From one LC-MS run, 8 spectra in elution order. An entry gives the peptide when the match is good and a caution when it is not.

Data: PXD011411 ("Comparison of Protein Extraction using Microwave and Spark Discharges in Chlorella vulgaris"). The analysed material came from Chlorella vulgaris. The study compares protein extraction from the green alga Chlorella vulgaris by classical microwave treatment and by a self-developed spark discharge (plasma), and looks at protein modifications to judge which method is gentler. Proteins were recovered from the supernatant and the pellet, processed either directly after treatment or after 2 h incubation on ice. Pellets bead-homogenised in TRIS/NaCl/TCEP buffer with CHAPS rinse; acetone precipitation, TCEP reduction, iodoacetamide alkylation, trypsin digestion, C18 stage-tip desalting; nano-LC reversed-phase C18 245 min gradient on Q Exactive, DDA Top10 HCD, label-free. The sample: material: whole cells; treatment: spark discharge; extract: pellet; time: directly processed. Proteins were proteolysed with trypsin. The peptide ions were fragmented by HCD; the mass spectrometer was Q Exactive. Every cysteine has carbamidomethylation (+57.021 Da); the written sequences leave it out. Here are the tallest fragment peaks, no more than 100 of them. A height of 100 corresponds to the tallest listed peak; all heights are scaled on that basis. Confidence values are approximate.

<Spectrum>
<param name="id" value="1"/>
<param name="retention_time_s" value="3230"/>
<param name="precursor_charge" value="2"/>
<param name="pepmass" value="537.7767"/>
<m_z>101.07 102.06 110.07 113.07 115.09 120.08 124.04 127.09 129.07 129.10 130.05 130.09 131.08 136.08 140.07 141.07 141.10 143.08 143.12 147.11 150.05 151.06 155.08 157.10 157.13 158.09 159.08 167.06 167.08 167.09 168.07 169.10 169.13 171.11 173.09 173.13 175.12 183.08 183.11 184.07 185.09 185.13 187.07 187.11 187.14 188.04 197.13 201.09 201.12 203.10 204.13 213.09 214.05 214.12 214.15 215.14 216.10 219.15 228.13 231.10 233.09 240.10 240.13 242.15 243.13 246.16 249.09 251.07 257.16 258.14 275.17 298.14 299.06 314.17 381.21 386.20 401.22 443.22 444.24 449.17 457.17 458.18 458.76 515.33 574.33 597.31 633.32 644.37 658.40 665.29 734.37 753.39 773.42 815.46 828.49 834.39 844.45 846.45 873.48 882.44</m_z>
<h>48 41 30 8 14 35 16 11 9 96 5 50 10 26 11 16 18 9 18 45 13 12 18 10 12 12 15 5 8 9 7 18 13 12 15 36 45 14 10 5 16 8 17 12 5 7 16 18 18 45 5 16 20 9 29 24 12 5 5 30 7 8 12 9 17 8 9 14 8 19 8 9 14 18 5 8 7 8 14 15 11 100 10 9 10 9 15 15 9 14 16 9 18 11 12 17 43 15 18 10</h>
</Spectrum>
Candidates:
  TEAEELLNR (confidence 45%)
  TEAELQEVR (confidence 40%)
  anything else (confidence 15%)
The evidence is split between these peptides.
Assignments under the best match: 175.12 -> y1; 515.33 -> y4; 644.37 -> y5; 773.42 -> y6; 844.45 -> y7; 231.10 -> b2; 158.09 -> y1-NH3; 213.09 -> b2-H2O; 203.10 -> a2; 102.06 -> immonium E

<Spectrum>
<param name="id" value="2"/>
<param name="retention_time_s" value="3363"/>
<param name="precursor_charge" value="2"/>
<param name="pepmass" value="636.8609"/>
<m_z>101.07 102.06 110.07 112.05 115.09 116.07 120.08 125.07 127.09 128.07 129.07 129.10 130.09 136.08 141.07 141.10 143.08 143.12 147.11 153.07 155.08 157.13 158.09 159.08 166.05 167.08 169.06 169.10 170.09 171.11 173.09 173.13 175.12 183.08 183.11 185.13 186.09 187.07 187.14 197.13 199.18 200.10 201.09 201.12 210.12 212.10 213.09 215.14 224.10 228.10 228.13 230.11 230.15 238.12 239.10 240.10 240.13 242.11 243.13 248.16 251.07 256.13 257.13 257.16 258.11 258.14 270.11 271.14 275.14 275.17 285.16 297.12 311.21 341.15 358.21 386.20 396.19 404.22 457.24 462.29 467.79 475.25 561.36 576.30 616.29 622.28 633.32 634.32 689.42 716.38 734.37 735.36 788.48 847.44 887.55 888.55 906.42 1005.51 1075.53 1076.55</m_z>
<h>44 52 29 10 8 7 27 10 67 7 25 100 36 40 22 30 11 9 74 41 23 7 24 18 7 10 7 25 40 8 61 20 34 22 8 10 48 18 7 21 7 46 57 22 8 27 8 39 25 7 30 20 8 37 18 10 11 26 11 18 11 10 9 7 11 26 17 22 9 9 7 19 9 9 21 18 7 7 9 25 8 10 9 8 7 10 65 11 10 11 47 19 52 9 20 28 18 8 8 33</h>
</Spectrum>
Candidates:
  AEGQVVQVTLTK (confidence 99%)
Molecular formula: C55H97N15O19 | Theoretical neutral mass: 1271.7085 Da
Assignments: 147.11 -> y1; 248.16 -> y2; 462.29 -> y4; 561.36 -> y5; 689.42 -> y6; 788.48 -> y7; 887.55 -> y8; 201.09 -> b2; 258.11 -> b3; 129.10 -> y1-H2O; 130.09 -> y1-NH3; 230.15 -> y2-H2O; 183.08 -> b2-H2O; 240.10 -> b3-H2O; 173.09 -> a2; 230.11 -> a3; 285.16 -> int(GQV); 101.07 -> immonium Q; 102.06 -> immonium E

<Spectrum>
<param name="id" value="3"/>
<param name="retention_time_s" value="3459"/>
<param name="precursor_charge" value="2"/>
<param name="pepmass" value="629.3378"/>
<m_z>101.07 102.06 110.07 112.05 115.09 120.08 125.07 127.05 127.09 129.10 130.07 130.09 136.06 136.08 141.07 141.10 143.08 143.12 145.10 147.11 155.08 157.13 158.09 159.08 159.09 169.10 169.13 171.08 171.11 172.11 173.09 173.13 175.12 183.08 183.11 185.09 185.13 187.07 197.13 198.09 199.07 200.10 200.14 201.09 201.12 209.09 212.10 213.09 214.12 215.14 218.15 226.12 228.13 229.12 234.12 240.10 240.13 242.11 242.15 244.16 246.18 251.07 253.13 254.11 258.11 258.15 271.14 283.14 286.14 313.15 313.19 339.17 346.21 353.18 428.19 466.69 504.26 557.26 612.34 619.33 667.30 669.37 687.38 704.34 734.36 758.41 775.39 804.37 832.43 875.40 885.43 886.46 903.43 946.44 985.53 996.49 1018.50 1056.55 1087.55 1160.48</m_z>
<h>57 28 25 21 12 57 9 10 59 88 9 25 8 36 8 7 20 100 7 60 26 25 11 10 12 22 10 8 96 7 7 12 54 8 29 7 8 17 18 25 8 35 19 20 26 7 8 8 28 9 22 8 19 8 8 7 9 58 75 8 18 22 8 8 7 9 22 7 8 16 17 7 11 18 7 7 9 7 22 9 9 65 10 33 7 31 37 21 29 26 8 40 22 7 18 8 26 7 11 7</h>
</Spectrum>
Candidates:
  AVALQAAEEEVK (confidence 98%)
Molecular formula: C54H92N14O20 | Theoretical neutral mass: 1256.6612 Da
Assignments: 147.11 -> y1; 246.18 -> y2; 504.26 -> y4; 704.34 -> y6; 775.39 -> y7; 903.43 -> y8; 1087.55 -> y10; 171.11 -> b2; 242.15 -> b3; 129.10 -> y1-H2O; 130.09 -> y1-NH3; 885.43 -> y8-H2O; 143.12 -> a2; 271.14 -> int(QAA); 313.19 -> int(ALQ); 101.07 -> immonium Q; 102.06 -> immonium E

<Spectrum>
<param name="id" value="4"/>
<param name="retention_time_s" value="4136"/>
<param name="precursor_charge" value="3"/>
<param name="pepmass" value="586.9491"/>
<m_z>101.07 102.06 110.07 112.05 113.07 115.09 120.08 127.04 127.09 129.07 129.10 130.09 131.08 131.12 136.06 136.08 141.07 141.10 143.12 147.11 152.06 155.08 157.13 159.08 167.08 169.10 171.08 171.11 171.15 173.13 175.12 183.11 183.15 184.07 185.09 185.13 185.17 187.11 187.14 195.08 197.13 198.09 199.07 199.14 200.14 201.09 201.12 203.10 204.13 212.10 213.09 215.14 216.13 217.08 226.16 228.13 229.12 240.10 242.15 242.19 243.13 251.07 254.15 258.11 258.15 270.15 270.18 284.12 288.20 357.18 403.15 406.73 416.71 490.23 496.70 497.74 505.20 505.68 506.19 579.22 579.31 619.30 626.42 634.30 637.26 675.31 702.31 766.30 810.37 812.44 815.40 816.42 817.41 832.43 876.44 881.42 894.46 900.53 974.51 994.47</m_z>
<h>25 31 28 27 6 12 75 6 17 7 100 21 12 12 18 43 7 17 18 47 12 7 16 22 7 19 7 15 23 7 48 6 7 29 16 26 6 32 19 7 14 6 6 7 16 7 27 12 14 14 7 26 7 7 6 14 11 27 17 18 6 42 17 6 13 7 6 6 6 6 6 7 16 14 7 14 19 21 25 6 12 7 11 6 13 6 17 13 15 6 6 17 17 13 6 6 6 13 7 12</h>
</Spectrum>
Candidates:
  LQDLHSSIVEM[+15.9949]EADR (confidence 90%)
Molecular formula: C72H119N21O28S | Theoretical neutral mass: 1757.8254 Da
Assignments: 175.12 -> y1; 490.23 -> y4; 637.26 -> y5; 766.30 -> y6; 242.15 -> b2; 357.18 -> b3; 702.31 -> y6-CH4SO; 101.07 -> immonium Q; 102.06 -> immonium E; 110.07 -> immonium H

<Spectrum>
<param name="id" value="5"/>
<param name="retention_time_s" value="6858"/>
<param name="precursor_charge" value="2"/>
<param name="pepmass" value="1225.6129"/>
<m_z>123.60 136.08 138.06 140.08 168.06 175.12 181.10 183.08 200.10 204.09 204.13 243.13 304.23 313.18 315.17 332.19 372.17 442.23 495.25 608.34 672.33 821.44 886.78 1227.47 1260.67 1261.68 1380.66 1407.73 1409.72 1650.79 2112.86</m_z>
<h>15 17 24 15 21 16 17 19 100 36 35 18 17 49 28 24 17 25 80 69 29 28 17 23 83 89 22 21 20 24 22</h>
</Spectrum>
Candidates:
  AQIEETQGADFPAASLNVIYQGK (confidence 90%)
Molecular formula: C108H168N28O37 | Theoretical neutral mass: 2449.2125 Da
Assignments: 204.13 -> y2; 332.19 -> y3; 495.25 -> y4; 608.34 -> y5; 821.44 -> y7; 1260.67 -> y12; 200.10 -> b2; 313.18 -> b3; 442.23 -> b4; 672.33 -> b6; 315.17 -> y3-NH3; 183.08 -> b2-NH3; 243.13 -> int(IE); 372.17 -> int(IEE); 136.08 -> immonium Y; 1261.68 -> y12 M+1

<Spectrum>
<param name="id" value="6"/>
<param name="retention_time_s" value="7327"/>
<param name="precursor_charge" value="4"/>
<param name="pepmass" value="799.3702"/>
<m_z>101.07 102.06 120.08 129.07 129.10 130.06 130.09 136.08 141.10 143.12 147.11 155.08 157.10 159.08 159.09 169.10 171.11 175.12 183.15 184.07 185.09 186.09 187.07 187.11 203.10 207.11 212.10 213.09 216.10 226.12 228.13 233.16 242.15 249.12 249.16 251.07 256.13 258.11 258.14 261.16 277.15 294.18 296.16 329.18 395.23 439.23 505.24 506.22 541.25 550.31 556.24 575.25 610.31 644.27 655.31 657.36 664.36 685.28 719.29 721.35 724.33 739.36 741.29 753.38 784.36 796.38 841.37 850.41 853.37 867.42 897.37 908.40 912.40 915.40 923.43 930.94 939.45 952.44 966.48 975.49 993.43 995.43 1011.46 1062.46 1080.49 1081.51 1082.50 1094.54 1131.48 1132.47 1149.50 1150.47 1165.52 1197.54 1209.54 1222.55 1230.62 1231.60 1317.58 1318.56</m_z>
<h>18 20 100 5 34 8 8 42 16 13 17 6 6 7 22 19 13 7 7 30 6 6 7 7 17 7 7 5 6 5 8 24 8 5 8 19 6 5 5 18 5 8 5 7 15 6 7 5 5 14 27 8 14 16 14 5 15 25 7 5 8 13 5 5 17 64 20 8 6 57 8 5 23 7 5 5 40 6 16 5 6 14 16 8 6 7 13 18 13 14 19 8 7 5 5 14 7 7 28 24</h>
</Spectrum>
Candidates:
  IPDGTCPSSFSPAPPTMEEVGAVAGEGSATFK (confidence 90%)
Molecular formula: C138H212N34O49S2 | Theoretical neutral mass: 3193.4584 Da
Assignments: 147.11 -> y1; 294.18 -> y2; 395.23 -> y3; 277.15 -> y5++; 610.31 -> y6; 739.36 -> y7; 796.38 -> y8; 867.42 -> y9; 966.48 -> y10; 1094.54 -> y12; 939.45 -> y19++; 644.27 -> b6; 915.40 -> b9; 1062.46 -> b10; 1149.50 -> b11; 1317.58 -> b13; 129.10 -> y1-H2O; 130.09 -> y1-NH3; 721.35 -> y7-H2O; 930.94 -> y19-NH3++; 897.37 -> b9-H2O; 1131.48 -> b11-H2O; 183.15 -> a2; 216.10 -> int(GSA); 228.13 -> int(VGA); 242.15 -> int(AVA); 256.13 -> int(SPA); 258.11 -> int(AGE); 296.16 -> int(PPT); 506.22 -> int(PSSFS); 556.24 -> int(PPTME); 685.28 -> int(PPTMEE); 102.06 -> immonium E; 120.08 -> immonium F; 1132.47 -> b11-H2O M+1

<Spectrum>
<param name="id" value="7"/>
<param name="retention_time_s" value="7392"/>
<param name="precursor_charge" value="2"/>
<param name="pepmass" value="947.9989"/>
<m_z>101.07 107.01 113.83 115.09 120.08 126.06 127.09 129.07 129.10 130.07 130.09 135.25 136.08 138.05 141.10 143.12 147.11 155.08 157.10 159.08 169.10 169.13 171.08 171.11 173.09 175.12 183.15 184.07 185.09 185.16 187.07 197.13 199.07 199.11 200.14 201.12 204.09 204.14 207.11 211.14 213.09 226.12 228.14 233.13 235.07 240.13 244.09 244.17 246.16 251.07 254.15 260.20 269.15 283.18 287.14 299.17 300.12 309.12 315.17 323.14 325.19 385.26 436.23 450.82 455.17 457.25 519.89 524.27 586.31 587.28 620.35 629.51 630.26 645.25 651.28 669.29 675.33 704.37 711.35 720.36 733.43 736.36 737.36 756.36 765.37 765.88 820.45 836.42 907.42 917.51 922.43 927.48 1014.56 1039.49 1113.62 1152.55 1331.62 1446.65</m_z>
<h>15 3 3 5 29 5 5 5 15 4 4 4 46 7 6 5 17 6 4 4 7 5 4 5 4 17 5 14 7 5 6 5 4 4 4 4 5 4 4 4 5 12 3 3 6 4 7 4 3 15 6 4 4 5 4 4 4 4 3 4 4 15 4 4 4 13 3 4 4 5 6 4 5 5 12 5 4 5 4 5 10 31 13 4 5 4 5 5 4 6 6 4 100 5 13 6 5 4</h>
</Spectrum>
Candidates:
  SM[+15.9949]GYTLLVPPSPAGLTFK (confidence 80%)
  anything else (confidence 20%)
Assignments: 147.11 -> y1; 733.43 -> y7; 820.45 -> y8; 917.51 -> y9; 1014.56 -> y10; 1113.62 -> y11; 235.07 -> b2; 455.17 -> b4; 669.29 -> b6; 129.10 -> y1-H2O; 130.09 -> y1-NH3; 171.08 -> b2-CH4SO; 651.28 -> b6-H2O; 226.12 -> int(PAG); 120.08 -> immonium F; 136.08 -> immonium Y

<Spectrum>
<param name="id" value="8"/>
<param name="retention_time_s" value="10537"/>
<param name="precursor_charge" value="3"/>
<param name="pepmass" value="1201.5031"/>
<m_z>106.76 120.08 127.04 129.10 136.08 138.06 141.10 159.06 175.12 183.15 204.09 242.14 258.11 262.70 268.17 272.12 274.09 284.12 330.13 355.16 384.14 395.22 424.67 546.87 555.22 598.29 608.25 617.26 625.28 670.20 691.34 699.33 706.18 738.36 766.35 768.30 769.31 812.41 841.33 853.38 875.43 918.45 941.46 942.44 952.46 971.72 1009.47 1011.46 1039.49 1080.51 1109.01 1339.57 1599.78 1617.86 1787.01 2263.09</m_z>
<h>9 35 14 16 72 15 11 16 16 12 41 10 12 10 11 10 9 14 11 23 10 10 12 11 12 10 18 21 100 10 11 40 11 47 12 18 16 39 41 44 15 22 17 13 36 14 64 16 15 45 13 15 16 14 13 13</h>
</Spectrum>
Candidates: no reliable match